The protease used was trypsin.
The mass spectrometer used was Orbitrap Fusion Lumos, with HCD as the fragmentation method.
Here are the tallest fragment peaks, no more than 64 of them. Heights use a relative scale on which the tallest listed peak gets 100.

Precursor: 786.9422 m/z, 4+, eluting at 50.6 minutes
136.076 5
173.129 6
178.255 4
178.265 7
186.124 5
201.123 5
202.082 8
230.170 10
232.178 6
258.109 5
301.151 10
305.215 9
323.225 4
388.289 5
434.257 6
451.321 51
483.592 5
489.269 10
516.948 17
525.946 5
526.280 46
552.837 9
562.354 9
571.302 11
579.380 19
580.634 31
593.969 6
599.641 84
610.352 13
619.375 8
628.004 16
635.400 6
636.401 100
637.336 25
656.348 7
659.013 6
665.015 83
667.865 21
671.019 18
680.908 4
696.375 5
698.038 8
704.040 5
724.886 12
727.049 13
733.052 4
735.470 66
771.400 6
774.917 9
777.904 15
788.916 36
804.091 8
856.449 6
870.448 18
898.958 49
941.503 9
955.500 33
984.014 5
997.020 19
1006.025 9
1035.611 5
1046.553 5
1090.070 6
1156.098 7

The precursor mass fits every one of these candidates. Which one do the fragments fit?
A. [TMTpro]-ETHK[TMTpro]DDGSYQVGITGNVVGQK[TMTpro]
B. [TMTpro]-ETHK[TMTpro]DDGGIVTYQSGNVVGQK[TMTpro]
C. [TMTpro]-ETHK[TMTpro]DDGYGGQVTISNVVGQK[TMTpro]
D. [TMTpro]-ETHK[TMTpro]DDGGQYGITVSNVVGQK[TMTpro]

D, peptide [TMTpro]-ETHK[TMTpro]DDGGQYGITVSNVVGQK[TMTpro].

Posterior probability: 0.90
Fragment matches: 451.321 y1+, 579.380 y2+, 636.401 y3+, 735.470 y4+, 1035.611 y7+, 434.257 b1+, 552.837 b4++, 610.352 b5++, 667.865 b6++, 696.375 b7++, 724.886 b8++, 483.592 b8+++, 788.916 b9++, 526.280 b9+++, 870.448 b10++, 580.634 b10+++, 898.958 b11++, 599.641 b11+++, 955.500 b12++, 637.336 b12+++, 1006.025 b13++, 671.019 b13+++, 704.040 b14+++, 733.052 b15+++, 1156.098 b16++, 804.091 b17+++, 562.354 y2-NH3+, 619.375 y3-NH3+, 997.020 b13-H2O++, 1046.553 b14-H2O++, 1090.070 b15-H2O++, 173.129 internal TV-CO, 201.123 internal TV, 202.082 internal SN, 301.151 internal VSN, 136.076 Y immonium, 305.215 intact tag